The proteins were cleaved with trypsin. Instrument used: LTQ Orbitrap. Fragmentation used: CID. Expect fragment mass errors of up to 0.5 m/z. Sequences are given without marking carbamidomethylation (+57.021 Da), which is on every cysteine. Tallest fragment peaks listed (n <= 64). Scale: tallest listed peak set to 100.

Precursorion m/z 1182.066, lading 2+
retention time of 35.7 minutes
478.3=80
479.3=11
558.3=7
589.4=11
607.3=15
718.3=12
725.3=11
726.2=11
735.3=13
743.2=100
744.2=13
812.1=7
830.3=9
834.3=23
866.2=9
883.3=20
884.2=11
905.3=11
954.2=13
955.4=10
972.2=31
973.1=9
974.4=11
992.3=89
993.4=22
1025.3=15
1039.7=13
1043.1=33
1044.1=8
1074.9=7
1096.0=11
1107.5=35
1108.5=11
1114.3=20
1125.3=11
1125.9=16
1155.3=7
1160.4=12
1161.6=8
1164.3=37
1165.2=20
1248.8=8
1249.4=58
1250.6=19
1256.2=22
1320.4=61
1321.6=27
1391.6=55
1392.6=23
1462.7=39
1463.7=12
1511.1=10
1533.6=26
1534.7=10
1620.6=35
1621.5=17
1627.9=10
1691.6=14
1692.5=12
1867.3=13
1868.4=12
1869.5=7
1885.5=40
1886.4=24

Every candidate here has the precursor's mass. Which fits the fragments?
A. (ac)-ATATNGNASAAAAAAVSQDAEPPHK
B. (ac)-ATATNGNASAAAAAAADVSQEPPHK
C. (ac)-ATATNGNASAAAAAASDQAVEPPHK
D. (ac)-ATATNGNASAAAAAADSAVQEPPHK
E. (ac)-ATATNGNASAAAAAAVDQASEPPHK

Choice D, (ac)-ATATNGNASAAAAAADSAVQEPPHK.

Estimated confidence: confident, 99%
Fragment annotation:
y4	478.3
y4+i	479.3
b6	558.3
y5	607.3
b8-H2O	725.3
b8-NH3	726.2
y6	735.3
b8	743.2
b8+i	744.2
b9-H2O	812.1
b9	830.3
y7	834.3
b10-H2O	883.3
y8	905.3
b11-H2O	954.2
b11	972.2
b11+i	973.1
y9-H2O	974.4
y9	992.3
y9+i	993.4
b12-H2O	1025.3
b12	1043.1
b12+i	1044.1
y23²⁺	1074.9
y10	1107.5
y10+i	1108.5
b13	1114.3
y24²⁺	1125.3
y11-H2O	1160.4
y12	1249.4
y12+i	1250.6
b15	1256.2
y13	1320.4
y13+i	1321.6
y14	1391.6
y14+i	1392.6
y15	1462.7
y15+i	1463.7
y16	1533.6
y16+i	1534.7
y17	1620.6
y17+i	1621.5
y18	1691.6
y18+i	1692.5
b21	1885.5
b21+i	1886.4